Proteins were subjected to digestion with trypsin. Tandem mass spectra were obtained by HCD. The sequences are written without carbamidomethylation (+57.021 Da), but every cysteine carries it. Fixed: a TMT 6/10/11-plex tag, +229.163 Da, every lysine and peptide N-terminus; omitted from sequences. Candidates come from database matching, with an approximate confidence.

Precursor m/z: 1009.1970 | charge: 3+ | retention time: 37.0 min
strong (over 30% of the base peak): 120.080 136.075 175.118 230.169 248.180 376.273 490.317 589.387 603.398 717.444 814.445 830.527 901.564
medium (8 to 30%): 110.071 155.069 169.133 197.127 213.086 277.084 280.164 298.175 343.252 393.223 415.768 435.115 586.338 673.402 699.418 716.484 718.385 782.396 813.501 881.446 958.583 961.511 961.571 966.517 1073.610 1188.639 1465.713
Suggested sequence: LFVQLAGDDM(+15.99)EVSATELMNILNK (high, 98%)
Mods: oxidation on M10 | Chemical formula: C127[13C]8H223N29[15N]2O42S2 | Calculated mass: 3024.5917 Da | Mass error: -7.5 ppm | Explained intensity: 66% | Neutral mass: 3024.569 Da | Stretches of unproven order: M10-L17, L21-N22
Matched peaks:
* 120.080 = immonium F
* 230.169 = whole tag
* 277.084 = int M(+15.99)E
* 343.252 = b1
* 376.273 = y1
* 415.768 = y5²⁺
* 435.115 = int GDDM(+15.99)
* 490.317 = b2
* 589.387 = b3
* 603.398 = y3
* 716.484 = y4
* 717.444 = b4
* 813.501 = b5-NH3
* 830.527 = b5
* 901.564 = b6
* 958.583 = b7
* 961.571 = y6
* 1073.610 = b8
* 1188.639 = b9